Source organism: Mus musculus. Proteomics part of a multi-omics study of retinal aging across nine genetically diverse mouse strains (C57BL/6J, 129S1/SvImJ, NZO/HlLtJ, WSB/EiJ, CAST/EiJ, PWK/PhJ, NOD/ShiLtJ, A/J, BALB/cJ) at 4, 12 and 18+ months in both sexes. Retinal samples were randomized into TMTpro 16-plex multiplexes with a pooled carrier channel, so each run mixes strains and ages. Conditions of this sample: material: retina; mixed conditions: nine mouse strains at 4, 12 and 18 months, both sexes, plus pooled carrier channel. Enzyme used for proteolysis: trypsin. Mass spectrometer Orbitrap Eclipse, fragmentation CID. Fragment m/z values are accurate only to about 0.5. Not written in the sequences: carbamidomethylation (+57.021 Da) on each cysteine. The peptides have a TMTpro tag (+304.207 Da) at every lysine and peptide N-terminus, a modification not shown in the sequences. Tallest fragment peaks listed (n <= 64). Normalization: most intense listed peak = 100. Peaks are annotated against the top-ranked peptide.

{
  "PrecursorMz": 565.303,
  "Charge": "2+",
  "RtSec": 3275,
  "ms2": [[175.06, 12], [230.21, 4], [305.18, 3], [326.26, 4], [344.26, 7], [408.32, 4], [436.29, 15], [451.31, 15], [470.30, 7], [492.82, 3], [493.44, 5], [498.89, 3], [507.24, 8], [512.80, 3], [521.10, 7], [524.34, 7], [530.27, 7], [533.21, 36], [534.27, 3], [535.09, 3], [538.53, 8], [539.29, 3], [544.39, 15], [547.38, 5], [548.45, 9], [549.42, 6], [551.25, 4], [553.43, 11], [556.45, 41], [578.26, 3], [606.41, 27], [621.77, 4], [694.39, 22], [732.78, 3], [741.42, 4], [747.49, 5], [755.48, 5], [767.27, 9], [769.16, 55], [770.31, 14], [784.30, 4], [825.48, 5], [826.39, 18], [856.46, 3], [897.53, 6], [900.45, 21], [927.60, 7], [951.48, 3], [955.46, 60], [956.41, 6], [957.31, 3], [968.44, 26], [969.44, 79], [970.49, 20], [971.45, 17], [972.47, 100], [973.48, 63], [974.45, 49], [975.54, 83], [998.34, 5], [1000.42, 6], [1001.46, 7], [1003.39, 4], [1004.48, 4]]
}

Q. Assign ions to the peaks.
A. 175.06 y1 +R; 524.34 y4 +YGE; 694.39 y6 +GL; 436.29 b1 +M; 493.44 b2 +G; 606.41 b3 +L; 769.16 b4 +Y; 826.39 b5 +G; 955.46 b6 +E; 507.24 y4-NH3; 408.32 a1; 578.26 a3; 741.42 a4; 556.45 parent-H2O²⁺; 770.31 b4 M+1; 956.41 b6 M+1

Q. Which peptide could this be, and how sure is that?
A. MGLYGER - 0.98

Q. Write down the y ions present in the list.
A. y1, y4 and y6.

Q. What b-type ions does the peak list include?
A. b1, b2, b3, b4, b5 and b6.

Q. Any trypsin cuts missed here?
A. No, none.